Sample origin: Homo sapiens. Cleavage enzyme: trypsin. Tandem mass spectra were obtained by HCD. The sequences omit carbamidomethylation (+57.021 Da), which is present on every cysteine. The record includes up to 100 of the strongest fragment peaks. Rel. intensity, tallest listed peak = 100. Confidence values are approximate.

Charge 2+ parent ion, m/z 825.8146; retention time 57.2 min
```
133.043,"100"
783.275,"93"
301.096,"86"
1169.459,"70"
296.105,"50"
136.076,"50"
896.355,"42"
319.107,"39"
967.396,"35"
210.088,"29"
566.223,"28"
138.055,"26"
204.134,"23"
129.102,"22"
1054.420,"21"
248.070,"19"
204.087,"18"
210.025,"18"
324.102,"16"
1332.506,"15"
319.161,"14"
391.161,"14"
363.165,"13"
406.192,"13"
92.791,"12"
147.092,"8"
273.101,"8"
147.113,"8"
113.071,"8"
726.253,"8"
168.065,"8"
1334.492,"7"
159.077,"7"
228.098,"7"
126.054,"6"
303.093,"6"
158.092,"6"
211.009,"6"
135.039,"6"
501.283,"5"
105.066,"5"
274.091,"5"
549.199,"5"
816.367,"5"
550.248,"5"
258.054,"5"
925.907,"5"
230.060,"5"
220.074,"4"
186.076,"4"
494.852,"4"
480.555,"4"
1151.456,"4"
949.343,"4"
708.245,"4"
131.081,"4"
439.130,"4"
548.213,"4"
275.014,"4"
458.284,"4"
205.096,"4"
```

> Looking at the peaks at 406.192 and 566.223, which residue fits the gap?
For a gap of 160.031, the match is cysteine (C) with carbamidomethylation, with residue mass 160.031.

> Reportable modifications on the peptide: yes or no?
Yes. Modification entry: deamidation on N5.

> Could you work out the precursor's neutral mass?
Using (m/z − 1.00728) × 2, the mass is 1649.615 Da.

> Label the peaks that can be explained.
y(1) = 147.113, y(2) = 204.134, y(3) = 319.161, y(4) = 406.192, y(5) = 566.223, y(6) = 726.253, y(7) = 783.275, y(8) = 896.355, y(9) = 967.396, y(10) = 1054.420, y(11) = 1169.459, y(12) = 1332.506, b(2) = 159.077, b(3) = 319.107, y(1)-H2O = 129.102, y(5)-H2O = 548.213, y(5)-NH3 = 549.199, y(6)-H2O = 708.245, b(3)-H2O = 301.096, a(2) = 131.081, internal-SC-CO = 220.074, internal-SC-H2O = 230.060, internal-SC = 248.070, internal-CY-CO = 296.105, internal-CY = 324.102, internal-CYN[Deamidated] = 439.130, immonium C(cam) = 133.043, immonium Y = 136.076

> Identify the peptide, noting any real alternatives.
ASCYN[Deamidated]SALGCCSDGK, 99%